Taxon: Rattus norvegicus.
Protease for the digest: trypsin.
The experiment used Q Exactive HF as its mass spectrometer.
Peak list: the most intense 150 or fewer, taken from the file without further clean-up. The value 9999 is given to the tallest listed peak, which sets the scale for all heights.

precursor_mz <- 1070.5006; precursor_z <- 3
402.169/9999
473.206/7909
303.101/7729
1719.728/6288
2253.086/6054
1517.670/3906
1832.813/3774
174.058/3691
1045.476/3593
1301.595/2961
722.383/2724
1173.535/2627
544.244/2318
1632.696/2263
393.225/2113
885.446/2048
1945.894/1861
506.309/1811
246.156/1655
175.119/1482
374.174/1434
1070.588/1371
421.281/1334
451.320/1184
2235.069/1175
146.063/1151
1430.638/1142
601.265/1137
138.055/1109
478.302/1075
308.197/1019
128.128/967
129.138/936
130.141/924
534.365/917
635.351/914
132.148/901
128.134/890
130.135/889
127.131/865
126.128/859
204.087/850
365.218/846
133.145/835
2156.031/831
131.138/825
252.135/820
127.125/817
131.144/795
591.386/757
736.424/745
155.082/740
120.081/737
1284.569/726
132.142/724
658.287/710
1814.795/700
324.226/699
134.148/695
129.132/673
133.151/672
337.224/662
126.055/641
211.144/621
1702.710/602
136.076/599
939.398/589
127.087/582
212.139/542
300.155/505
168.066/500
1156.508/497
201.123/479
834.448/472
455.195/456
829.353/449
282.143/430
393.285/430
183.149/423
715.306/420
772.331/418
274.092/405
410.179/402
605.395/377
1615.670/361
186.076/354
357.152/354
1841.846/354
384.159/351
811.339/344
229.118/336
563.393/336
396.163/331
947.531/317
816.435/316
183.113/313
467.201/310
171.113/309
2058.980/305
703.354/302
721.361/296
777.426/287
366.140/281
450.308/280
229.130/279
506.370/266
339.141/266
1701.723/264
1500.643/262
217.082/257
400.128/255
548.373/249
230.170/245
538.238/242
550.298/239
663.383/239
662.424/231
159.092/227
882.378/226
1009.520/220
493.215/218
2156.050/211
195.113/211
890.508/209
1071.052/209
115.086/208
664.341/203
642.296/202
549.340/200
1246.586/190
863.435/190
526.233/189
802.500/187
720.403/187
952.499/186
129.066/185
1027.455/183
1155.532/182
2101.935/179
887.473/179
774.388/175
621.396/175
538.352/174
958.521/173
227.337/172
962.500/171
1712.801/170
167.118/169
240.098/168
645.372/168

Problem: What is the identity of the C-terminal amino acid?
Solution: Arginine, R.

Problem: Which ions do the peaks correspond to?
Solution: 175.12 y1+ +R, 246.16 y2+ +A, 393.23 y3+ +F, 506.31 y4+ +L, 635.35 y5+ +E, 722.38 y6+ +S, 885.45 y7+ +Y, 1045.48 y8+ +C(+57.02), 1173.54 y9+ +Q, 1301.60 y10+ +Q, 1430.64 y11+ +E, 1517.67 y12+ +S, 1632.70 y13+ +D, 1719.73 y14+ +S, 1832.81 y15+ +L, 1945.89 y16+ +L, 2058.98 y17+ +L, 2156.03 y18+ +P, 2253.09 y19+ +P, 174.06 b1+ +(+42.01)-M, 303.10 b2+ +E, 402.17 b3+ +V, 473.21 b4+ +A, 544.24 b5+ +A, 601.27 b6+ +G, 658.29 b7+ +G, 715.31 b8+ +G, 772.33 b9+ +G, 829.35 b10+ +G, 229.13 y2-NH3+, 1155.53 y9-H2O+, 1156.51 y9-NH3+, 1284.57 y10-NH3+, 642.30 y10-H2O++, 1500.64 y12-NH3+, 1615.67 y13-NH3+, 1701.72 y14-H2O+, 1702.71 y14-NH3+, 1814.80 y15-H2O+, 2235.07 y19-H2O+, 384.16 b3-H2O+, 455.20 b4-H2O+, 526.23 b5-H2O+, 811.34 b10-H2O+, 882.38 b11-H2O+, 939.40 b12-H2O+, 1246.59 b15-H2O+, 146.06 a1+, 374.17 a3+, 127.09 GP-CO internal, 129.07 AG internal, 155.08 GP internal, 167.12 PP-CO internal, 171.11 VA internal, 183.11 LS-H2O internal, 183.15 PL-CO internal, 195.11 PP internal, 201.12 LS internal, 211.14 PL internal, 217.08 SE internal, 229.12 EV internal, 252.14 GPP internal, 282.14 EVA-H2O internal, 300.16 EVA internal, 308.20 PPL internal, 324.23 PLL internal, 365.22 GPPL internal, 421.28 PPLL internal, 534.37 PPLLL internal, 621.40 PPLLLS internal, 120.08 Imm-F, 136.08 Imm-Y, 126.13 tag reporter, 127.13 tag reporter, 127.13 tag reporter, 128.13 tag reporter, 128.13 tag reporter, 129.13 tag reporter, 129.14 tag reporter, 130.14 tag reporter, 130.14 tag reporter, 131.14 tag reporter, 131.14 tag reporter, 132.14 tag reporter, 132.15 tag reporter, 133.15 tag reporter, 133.15 tag reporter, 134.15 tag reporter

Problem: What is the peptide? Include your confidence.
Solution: (+42.01)-MEVAAGGGGGAGPPLLLSDSEQQC(+57.02)YSELFAR
Conf.: 99%
Next best: none

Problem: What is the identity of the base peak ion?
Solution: The peak at m/z 402.169 is b3+: the first 3 residues (MEV), charge 1+.

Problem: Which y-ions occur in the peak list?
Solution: y1, y2, y3, y4, y5, y6, y7, y8, y9, y10, y11, y12, y13, y14, y15, y16, y17, y18 and y19.

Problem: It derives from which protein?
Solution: Similar to RalBP1 associated Eps domain containing protein 2 (RalBP1-interacting protein 2) (Predicted) (Reps2, A6K2P2), residues 1 to 31.